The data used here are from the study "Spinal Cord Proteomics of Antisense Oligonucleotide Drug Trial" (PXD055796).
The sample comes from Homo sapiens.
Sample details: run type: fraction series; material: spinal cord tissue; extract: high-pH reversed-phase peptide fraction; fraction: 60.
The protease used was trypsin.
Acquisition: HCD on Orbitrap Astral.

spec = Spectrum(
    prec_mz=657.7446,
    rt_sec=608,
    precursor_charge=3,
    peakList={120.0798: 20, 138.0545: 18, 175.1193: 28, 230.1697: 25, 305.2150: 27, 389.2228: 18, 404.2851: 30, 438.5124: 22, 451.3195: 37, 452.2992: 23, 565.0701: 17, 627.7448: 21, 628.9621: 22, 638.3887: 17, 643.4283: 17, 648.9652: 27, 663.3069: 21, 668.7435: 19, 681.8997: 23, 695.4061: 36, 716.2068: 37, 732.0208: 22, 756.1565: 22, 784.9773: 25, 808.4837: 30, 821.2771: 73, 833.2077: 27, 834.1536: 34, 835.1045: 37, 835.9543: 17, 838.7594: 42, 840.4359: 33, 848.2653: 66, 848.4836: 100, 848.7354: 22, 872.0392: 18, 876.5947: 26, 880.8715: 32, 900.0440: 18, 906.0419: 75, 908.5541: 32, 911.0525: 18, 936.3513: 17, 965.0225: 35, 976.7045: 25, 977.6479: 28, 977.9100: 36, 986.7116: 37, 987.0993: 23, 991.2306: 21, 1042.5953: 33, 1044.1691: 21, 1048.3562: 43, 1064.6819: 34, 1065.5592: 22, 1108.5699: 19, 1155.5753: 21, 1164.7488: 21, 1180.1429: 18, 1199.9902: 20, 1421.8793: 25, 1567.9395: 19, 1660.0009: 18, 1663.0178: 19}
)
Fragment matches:
| m/z | ion |
|---|---|
| 175.12 | y1 +R |
| 876.59 | y5 |
| 977.65 | y6 +T |
| 1064.68 | y7 +S |
| 1567.94 | y12 |
| 404.29 | b1 +[+304.2071]-V |
| 638.39 | b3 +FS |
| 695.41 | b4 +G |
| 808.48 | b5 +L |
| 120.08 | Imm-F |
| 305.22 | cleaved tag |
Likeliest peptide: [+304.2071]-VFSGLVSTGLK[+304.2071]VR
Certainty: 0.90
Other candidates: -
Chemical formula: C78[13C]14H157N19[15N]4O23
Monoisotopic mass: 1970.2174 Da
Mass error: -2.7 ppm
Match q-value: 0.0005
Species: Homo sapiens
Order taken from the database: F2-S3, G9-V12